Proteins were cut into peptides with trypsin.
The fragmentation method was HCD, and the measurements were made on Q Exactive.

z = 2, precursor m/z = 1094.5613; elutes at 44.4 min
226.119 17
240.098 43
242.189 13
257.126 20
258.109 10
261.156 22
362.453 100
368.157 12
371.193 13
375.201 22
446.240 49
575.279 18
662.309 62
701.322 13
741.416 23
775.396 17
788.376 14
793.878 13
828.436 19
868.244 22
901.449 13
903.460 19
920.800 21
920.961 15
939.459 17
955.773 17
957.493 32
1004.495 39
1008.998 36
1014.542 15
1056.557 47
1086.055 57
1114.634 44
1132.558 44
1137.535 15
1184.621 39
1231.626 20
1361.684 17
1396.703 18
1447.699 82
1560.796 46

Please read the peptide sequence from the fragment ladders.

The precursor sits at m/z 1094.5613 with charge 2+, so the neutral mass is 2187.108 Da.

y ladder from the C-terminus, baseline water + proton = 19.018:
y2 261.156: +242.138 = perhaps E + L/I, or K + N (order unknown)
y3 375.201: +114.045 = N
y4 446.240: +71.039 = A
y5 575.279: +129.039 = E
y6 662.309: +87.030 = S
y7 775.396: +113.087 = L/I
y8 903.460: +128.064 = Q
y9 1004.495: +101.035 = T
y10 1132.558: +128.063 = Q
y11 1231.626: +99.068 = V
y13 1447.699: +216.073 = perhaps D + T, or E + S (order unknown)
y14 1560.796: +113.097 = L/I
Difference between MH+ and the last y ion: 627.32 = a gap, not read here

b-ion ladder, read starting at the N-terminus, from a single proton (1.007):
b2 242.189: +241.182 = perhaps K + L/I (order unknown)
b(n) 741.416: +499.227 = a gap, not read here
b(n) 828.436: +87.020 = S
b(n) 957.493: +129.057 = E
b(n) 1056.557: +99.064 = V
b(n) 1184.621: +128.064 = Q

Given the precursor mass, the b ion at 242.189 and the y ion at 1560.796 break bonds that are 386.14 apart: a gap, not read here

These steps get as far as (241.182 Da)(386.14 Da)LSEVQTQLSEAN(242.138 Da), leaving the gaps open. Mass does not tell L from I, so L stands for either.

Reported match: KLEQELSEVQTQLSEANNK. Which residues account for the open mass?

Gap 241.182 -> KL (241.179)
Gap 386.14 -> EQE (386.144)
Gap 242.138 -> NK (242.138)
Total: 2187.102 Da calculated, 2187.108 Da from the precursor.

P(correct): 99%
Assignments: 1447.699 y13; 662.309 y6; 1086.055 precursor-NH3++; 446.240 y4; 1056.557 b9; 1560.796 y14; 1132.558 y10; 240.098 int EQ-H2O; 1184.621 b10; 1004.495 y9; 957.493 b8; 741.416 b6; 375.201 y3; 261.156 y2; 1231.626 y11; 828.436 b7; 903.460 y8; 1396.703 b12-NH3; 575.279 y5; 775.396 y7; 242.189 b2; 371.193 int LEQ; 258.109 int EQ